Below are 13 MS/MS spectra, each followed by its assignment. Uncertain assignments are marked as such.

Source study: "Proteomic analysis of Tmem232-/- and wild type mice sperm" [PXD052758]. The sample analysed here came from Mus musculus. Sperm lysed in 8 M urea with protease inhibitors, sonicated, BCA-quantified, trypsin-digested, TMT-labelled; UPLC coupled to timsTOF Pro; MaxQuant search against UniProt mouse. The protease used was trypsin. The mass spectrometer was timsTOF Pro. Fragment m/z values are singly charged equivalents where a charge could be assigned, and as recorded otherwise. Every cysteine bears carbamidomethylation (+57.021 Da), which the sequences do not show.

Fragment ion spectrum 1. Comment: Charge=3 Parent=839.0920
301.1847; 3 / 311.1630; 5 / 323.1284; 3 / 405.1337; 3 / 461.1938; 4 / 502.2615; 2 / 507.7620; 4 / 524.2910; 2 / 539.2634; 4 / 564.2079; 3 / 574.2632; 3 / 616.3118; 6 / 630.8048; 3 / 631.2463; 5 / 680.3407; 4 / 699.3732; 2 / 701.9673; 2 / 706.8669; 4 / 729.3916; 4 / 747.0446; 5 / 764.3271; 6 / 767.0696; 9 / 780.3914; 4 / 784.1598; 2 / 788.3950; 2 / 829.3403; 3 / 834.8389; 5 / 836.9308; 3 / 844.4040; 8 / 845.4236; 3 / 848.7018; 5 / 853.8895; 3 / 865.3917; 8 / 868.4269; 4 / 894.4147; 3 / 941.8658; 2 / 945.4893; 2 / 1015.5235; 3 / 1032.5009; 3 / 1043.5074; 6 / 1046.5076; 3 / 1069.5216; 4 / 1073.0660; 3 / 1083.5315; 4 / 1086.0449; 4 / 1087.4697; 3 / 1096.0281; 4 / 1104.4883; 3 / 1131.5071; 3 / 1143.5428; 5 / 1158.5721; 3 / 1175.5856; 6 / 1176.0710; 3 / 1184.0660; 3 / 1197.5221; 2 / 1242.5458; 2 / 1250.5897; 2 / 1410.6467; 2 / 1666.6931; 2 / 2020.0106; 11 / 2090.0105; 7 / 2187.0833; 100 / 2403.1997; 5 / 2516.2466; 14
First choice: LSQPAEEDLVVGLQGLDLNPETR with a sodium ion in place of a proton (+21.982 Da) (unlocalised)
Match probability: 0.40
Runners-up: something unlisted, 0.60
Ion assignments:
- 301.1847: a3
- 502.2615: y4
- 507.7620: y9²⁺
- 616.3118: y5
- 729.3916: y6
- 844.4040: y7
- 945.4893: y17²⁺
- 2090.0105: y19
- 2187.0833: y20

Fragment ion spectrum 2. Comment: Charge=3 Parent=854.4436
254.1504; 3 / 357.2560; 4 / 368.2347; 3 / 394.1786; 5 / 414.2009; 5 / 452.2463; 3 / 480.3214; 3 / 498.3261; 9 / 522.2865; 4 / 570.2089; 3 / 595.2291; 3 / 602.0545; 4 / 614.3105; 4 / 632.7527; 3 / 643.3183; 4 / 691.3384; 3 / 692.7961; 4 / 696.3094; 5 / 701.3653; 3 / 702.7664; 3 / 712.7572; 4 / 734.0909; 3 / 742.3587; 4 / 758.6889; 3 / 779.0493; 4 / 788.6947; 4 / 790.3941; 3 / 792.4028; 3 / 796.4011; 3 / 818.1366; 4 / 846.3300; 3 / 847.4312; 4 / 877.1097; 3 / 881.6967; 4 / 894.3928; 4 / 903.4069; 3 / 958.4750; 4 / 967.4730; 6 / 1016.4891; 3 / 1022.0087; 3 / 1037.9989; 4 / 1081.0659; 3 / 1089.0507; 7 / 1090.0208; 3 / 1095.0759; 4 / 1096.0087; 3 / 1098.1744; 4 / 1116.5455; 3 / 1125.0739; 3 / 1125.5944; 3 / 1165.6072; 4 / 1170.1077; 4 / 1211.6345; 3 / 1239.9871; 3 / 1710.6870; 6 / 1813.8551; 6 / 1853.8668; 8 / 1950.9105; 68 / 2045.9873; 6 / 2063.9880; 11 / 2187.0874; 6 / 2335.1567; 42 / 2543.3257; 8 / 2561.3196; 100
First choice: LLSALLPAEHCGIHTGSLFFIDK plus a sodium ion in place of a proton (+21.982 Da), site not determined
Match probability: 0.40
Runners-up: something unlisted, 0.60
Ion assignments:
- 480.3214: b5-H2O
- 498.3261: b5
- 522.2865: y4
- 614.3105: b11²⁺
- 779.0493: y21³⁺
- 1089.0507: y19²⁺
- 1853.8668: y16
- 1950.9105: y17
- 2045.9873: y18-H2O
- 2063.9880: y18
- 2187.0874: b20
- 2335.1567: y21
- 2561.3196: parent

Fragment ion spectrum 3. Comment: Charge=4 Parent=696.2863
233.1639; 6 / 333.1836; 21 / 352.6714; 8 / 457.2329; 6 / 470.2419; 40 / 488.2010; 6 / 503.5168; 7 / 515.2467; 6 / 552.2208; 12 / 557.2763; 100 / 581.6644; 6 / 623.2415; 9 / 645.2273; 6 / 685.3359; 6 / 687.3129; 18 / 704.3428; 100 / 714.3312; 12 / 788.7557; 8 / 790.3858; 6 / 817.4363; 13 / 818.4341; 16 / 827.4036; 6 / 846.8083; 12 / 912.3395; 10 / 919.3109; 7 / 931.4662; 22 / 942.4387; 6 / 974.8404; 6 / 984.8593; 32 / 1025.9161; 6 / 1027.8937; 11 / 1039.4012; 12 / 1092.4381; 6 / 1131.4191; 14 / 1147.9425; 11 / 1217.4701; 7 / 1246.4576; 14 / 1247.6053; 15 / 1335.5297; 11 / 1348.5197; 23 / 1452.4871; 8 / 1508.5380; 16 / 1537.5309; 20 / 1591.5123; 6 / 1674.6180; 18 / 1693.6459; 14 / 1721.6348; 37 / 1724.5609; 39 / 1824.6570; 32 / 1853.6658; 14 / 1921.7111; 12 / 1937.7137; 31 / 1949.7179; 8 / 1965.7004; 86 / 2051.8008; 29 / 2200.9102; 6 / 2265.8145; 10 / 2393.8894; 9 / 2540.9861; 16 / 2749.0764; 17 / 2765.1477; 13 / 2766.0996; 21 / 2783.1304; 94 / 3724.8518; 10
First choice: LQFMVQGCENMCPSMNLFSHGTR with a calcium ion in place of two protons (+37.947 Da) (unlocalised)
Match probability: 0.40
Runners-up: something unlisted, 0.60
Ion assignments:
- 333.1836: y3
- 352.6714: y6²⁺
- 457.2329: y8-H2O²⁺
- 470.2419: y4
- 557.2763: y5
- 687.3129: y6-NH3
- 704.3428: y6
- 817.4363: y7
- 931.4662: y8
- 1131.4191: b9
- 1965.7004: b16
- 2393.8894: y20
- 2540.9861: y21

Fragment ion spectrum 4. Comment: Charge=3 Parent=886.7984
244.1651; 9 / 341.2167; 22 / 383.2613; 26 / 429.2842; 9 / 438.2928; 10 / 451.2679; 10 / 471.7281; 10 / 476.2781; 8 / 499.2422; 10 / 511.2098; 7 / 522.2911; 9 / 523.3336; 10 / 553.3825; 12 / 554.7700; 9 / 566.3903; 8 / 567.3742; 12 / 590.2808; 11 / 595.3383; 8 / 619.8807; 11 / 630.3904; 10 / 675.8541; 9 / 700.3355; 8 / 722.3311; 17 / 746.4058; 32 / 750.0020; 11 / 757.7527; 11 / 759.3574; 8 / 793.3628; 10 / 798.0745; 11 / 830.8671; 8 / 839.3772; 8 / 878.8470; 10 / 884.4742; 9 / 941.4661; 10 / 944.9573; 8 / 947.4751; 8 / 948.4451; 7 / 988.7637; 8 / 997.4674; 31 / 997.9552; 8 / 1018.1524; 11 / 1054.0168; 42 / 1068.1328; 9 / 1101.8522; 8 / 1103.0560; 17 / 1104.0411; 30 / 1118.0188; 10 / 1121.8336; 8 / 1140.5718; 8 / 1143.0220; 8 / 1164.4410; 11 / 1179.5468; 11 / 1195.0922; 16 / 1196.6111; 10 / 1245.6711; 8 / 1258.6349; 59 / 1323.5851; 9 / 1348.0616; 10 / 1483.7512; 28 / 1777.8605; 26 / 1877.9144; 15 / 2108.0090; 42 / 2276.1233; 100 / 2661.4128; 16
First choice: GVLIAVLDTGVDPGAPGMQVTTDGKPK with a sodium ion in place of a proton (+21.982 Da) (unlocalised)
Match probability: 0.40
Runners-up: something unlisted, 0.60
Ion assignments:
- 244.1651: y2
- 383.2613: b4
- 429.2842: y4
- 746.4058: y7
- 1103.0560: y22²⁺
- 1195.0922: y24²⁺
- 1258.6349: y12
- 1483.7512: y15
- 1877.9144: y19
- 2276.1233: y23

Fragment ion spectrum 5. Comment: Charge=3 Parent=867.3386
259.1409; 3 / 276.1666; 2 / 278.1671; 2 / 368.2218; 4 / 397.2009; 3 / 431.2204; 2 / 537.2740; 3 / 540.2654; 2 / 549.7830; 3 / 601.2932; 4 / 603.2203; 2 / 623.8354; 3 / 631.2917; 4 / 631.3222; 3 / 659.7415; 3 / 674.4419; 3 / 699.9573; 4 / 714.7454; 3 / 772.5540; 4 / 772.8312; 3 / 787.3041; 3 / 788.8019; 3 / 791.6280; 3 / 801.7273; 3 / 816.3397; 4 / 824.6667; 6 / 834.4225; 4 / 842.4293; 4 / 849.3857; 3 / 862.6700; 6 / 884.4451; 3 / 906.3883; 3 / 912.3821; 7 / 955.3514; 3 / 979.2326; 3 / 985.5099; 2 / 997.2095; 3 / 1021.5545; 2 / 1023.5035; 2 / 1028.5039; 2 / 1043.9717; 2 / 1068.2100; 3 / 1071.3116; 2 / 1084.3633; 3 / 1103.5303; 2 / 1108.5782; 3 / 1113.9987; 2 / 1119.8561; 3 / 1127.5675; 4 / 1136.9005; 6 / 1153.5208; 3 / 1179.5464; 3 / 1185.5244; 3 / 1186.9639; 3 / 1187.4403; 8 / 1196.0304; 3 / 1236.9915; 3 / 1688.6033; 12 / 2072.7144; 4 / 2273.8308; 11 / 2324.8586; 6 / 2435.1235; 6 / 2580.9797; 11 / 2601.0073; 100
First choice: none found

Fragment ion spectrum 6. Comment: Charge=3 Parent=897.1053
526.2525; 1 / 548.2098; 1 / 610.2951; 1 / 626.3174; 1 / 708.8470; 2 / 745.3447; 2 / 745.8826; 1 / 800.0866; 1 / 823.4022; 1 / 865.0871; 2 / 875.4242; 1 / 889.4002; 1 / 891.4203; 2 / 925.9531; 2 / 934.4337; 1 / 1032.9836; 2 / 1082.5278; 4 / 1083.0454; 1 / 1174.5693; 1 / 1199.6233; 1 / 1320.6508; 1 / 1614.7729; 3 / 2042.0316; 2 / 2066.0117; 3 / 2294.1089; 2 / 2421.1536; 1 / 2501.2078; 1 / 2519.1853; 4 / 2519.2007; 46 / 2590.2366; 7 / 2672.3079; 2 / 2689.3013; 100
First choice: VAPEEVSEVIFGHVLTAGCGQNPTR plus a sodium ion in place of a proton (+21.982 Da), site not determined
Match probability: 0.40
Runners-up: something unlisted, 0.60
Ion assignments:
- 526.2525: b5
- 708.8470: b13²⁺
- 889.4002: y8
- 891.4203: parent-NH3³⁺
- 1032.9836: y19²⁺
- 1082.5278: y20²⁺
- 1174.5693: y11
- 1614.7729: y15
- 2501.2078: y23-H2O
- 2519.2007: y23
- 2590.2366: y24
- 2689.3013: parent

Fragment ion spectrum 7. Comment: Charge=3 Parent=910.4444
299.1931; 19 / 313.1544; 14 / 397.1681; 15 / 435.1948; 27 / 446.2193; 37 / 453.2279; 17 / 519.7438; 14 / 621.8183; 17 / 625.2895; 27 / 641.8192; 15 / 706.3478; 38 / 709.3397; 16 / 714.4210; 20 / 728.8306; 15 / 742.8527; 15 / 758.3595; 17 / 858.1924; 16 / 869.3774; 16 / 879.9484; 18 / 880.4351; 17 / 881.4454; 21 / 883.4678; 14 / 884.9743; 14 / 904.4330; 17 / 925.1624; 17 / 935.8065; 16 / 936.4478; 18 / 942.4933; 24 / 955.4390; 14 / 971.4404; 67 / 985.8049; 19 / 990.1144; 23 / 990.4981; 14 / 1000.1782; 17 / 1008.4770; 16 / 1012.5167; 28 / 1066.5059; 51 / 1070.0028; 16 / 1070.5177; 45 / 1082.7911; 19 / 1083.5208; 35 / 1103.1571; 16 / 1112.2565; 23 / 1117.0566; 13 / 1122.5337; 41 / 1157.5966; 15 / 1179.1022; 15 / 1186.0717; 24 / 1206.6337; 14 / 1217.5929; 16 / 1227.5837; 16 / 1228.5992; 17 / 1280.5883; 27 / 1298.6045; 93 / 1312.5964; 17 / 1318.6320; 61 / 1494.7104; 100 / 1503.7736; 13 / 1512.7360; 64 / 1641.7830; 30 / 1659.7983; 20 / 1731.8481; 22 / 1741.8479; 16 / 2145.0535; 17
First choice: M[+15.9949]T[-18.0106]HIGETTLTGSALTFVSQYFSPDK
Match probability: 0.10
Runners-up: M[+15.9949]THIGETT[-18.0106]LTGSALTFVSQYFSPDK, 0.10; M[+15.9949]THIGET[-18.0106]TLTGSALTFVSQYFSPDK, 0.10; M[+15.9949]THIGE[-18.0106]TTLTGSALTFVSQYFSPDK, 0.10; something unlisted, 0.60
Ion assignments, assuming the first:
- 435.1948: b8²⁺
- 446.2193: y4
- 706.3478: b14²⁺
- 869.3774: b8
- 879.9484: b17²⁺
- 904.4330: parent-H2O³⁺
- 971.4404: y8
- 1070.5177: y9
- 1083.5208: b10
- 1122.5337: b11-H2O
- 1186.0717: b22²⁺
- 1217.5929: y10
- 1227.5837: b12
- 1280.5883: b13-H2O
- 1298.6045: b13
- 1318.6320: y11
- 1494.7104: b15-H2O
- 1512.7360: b15
- 1641.7830: b16-H2O
- 1659.7983: b16

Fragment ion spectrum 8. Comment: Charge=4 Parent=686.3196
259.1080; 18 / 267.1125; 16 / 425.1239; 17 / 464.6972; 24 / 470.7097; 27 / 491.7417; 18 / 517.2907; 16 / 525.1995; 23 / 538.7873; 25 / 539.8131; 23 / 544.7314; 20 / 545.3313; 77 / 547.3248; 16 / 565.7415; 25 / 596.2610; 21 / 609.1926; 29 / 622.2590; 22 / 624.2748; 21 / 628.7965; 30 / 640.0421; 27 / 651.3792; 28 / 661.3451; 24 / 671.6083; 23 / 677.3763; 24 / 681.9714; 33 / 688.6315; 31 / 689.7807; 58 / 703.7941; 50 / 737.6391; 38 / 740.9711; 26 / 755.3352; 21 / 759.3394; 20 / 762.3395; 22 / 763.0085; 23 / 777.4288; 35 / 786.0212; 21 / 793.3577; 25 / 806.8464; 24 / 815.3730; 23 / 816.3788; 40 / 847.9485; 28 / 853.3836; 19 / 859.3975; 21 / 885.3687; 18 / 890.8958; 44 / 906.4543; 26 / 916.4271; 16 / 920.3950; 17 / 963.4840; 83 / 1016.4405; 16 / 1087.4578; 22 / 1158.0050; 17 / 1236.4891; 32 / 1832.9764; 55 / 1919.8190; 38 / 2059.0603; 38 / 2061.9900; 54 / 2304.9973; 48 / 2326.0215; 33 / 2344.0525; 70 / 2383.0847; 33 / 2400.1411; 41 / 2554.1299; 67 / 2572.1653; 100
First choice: GLQVVEHACSVTSLM[+15.9949]LGETMPSITK with a calcium ion in place of two protons (+37.947 Da) (unlocalised)
Match probability: 0.40
Runners-up: something unlisted, 0.60
Ion assignments:
- 538.7873: y10²⁺
- 545.3313: y5
- 703.7941: b13²⁺
- 777.4288: y7
- 815.3730: y22³⁺
- 906.4543: y8
- 963.4840: y9
- 2061.9900: y19-NH3
- 2554.1299: y23-H2O
- 2572.1653: y23

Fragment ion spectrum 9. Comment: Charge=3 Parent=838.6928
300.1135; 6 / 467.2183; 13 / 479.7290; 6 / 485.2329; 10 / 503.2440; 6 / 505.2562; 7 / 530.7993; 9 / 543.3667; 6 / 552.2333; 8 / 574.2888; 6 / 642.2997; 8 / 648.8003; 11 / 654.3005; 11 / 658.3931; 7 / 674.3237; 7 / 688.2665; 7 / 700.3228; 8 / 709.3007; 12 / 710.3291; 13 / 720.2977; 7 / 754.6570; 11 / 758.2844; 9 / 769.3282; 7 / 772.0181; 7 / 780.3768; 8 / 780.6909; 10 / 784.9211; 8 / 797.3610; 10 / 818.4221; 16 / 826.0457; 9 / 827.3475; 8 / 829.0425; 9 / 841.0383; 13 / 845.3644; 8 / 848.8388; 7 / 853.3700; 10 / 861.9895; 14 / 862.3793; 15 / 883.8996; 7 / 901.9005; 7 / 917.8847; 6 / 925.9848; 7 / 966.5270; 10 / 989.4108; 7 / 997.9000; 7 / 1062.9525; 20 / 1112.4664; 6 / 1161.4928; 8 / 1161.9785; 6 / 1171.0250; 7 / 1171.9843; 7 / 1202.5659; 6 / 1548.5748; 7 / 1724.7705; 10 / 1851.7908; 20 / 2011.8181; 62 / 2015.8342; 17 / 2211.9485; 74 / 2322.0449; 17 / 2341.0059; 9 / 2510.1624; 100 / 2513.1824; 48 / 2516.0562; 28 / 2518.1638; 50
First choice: SSQSLCEEN[+0.9840]GNCSNKCDALLAR
Match probability: 0.65
Runners-up: SSQSLCEENGN[+0.9840]CSNKCDALLAR, 0.15; SSQSLCEENGNCSN[+0.9840]KCDALLAR, 0.05; something unlisted, 0.15
Ion assignments, assuming the first:
- 485.2329: b5-H2O
- 503.2440: b5
- 543.3667: y5
- 574.2888: y10²⁺
- 654.3005: y11²⁺
- 658.3931: y6
- 797.3610: y14²⁺
- 818.4221: y7
- 848.8388: b15²⁺
- 853.3700: y15-NH3²⁺
- 917.8847: y16-NH3²⁺
- 997.9000: y17-NH3²⁺
- 1062.9525: y18²⁺
- 1161.4928: b21-H2O²⁺
- 1161.9785: b21-NH3²⁺
- 1851.7908: y16
- 2011.8181: y17
- 2211.9485: y19

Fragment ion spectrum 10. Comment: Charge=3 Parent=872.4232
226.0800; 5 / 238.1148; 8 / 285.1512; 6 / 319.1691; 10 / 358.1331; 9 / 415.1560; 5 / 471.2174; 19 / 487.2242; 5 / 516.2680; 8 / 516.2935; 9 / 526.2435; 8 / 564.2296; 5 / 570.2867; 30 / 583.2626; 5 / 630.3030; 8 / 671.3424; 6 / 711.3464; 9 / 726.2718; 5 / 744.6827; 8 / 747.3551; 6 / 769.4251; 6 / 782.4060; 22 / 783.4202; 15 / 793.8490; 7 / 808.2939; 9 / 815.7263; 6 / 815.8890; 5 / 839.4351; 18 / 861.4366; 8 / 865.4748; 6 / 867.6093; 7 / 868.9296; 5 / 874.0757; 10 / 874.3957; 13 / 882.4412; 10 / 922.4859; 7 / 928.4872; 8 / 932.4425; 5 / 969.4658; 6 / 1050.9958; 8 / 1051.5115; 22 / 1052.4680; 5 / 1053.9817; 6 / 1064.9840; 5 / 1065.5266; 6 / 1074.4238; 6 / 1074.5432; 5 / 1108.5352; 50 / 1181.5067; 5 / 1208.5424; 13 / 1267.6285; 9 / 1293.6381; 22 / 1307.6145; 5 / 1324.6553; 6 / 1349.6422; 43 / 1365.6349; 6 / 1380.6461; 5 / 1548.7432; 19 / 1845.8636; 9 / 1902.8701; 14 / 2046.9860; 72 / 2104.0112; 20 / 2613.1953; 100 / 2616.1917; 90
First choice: GENGIVGPTGSVGAAGPSGPNGPP[+15.9949]GPVGSR
Match probability: 0.35
Runners-up: something unlisted, 0.65
Ion assignments:
- 319.1691: y3
- 358.1331: b4
- 471.2174: b5
- 570.2867: b6
- 782.4060: y8
- 839.4351: y9
- 882.4412: b10
- 969.4658: b11
- 1051.5115: b12-NH3
- 1108.5352: b13-NH3
- 1267.6285: b15
- 1307.6145: b16-NH3
- 1324.6553: b16
- 1548.7432: b19-NH3

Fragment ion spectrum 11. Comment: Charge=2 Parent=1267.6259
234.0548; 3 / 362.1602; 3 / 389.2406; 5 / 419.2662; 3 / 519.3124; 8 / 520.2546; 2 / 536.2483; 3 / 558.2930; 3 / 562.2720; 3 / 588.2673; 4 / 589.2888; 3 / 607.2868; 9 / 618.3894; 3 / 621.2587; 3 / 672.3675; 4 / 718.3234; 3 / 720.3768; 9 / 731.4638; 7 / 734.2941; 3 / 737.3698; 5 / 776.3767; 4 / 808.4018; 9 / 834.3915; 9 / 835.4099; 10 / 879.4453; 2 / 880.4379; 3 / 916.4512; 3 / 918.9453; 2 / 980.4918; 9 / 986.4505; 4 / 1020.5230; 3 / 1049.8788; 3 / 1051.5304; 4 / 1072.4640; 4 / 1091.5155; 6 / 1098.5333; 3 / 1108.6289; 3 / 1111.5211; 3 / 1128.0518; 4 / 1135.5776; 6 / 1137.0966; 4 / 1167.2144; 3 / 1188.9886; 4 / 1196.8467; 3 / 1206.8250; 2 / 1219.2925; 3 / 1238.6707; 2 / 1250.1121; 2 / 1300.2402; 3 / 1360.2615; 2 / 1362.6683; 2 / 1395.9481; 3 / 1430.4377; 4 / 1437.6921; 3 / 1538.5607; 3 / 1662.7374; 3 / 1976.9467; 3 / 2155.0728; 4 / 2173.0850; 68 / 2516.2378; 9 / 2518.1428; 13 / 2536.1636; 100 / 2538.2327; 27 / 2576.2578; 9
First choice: DFVPVFESSSNSMTFQIVTGLTK
Match probability: 0.90
Ion assignments:
- 519.3124: y5
- 558.2930: b5
- 618.3894: y6
- 720.3768: y13²⁺
- 731.4638: y7
- 834.3915: b7
- 1128.0518: y21-NH3²⁺
- 1238.6707: y11
- 1976.9467: y18
- 2155.0728: y20-H2O
- 2173.0850: y20

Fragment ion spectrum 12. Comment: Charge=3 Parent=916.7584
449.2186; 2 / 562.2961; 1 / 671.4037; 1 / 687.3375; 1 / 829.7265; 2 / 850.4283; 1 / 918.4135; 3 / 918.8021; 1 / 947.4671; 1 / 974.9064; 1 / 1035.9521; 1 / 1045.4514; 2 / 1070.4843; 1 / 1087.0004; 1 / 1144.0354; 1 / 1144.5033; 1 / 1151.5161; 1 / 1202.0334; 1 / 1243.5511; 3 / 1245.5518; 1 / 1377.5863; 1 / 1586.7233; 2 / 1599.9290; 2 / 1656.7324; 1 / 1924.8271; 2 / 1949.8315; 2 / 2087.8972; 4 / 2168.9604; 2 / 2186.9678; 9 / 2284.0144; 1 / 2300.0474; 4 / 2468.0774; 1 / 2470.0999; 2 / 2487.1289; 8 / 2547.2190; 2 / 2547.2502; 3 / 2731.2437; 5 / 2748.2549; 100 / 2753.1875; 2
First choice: YVWLVYEQEQPLSCDEPILSNK with a potassium ion in place of a proton (+37.956 Da) (unlocalised)
Match probability: 0.40
Runners-up: something unlisted, 0.60
Ion assignments:
- 449.2186: b3
- 562.2961: b4
- 671.4037: y6
- 1035.9521: y17-NH3²⁺
- 1243.5511: y20²⁺
- 1586.7233: b12
- 1656.7324: b13-NH3
- 1924.8271: y16
- 2087.8972: y17
- 2168.9604: y18-H2O
- 2186.9678: y18
- 2300.0474: y19
- 2468.0774: y20-H2O
- 2470.0999: b20-H2O
- 2748.2549: parent

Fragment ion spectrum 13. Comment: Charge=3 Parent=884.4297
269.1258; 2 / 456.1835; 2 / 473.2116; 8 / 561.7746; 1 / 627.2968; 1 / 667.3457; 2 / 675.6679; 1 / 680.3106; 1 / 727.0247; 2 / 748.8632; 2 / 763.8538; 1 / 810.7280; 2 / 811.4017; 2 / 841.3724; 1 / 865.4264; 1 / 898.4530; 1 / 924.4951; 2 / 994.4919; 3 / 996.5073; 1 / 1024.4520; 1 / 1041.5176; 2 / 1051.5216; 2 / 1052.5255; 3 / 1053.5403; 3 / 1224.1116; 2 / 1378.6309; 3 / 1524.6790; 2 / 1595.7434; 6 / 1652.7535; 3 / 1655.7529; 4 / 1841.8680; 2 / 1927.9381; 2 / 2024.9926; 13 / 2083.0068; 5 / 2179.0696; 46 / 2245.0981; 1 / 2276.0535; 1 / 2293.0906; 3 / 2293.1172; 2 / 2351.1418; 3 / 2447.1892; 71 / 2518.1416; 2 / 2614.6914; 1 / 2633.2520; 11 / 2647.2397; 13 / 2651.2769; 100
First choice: GFPGNPGPPGSP[+15.9949]GAAGHQGAIGSP[+15.9949]GPAGPR
Match probability: 0.15
Runners-up: GFPGNPGPP[+15.9949]GSPGAAGHQGAIGSP[+15.9949]GPAGPR, 0.15; something unlisted, 0.70
Ion assignments, assuming the first:
- 269.1258: internal PGN
- 456.1835: b5-NH3
- 473.2116: b5
- 627.2968: b7
- 667.3457: y7
- 811.4017: y9
- 865.4264: y29³⁺
- 924.4951: y10
- 1041.5176: y24²⁺
- 1224.1116: y28²⁺
- 1927.9381: y22
- 2024.9926: y23
- 2179.0696: y25
- 2276.0535: y26-NH3
- 2293.1172: y26
- 2447.1892: y28
- 2651.2769: parent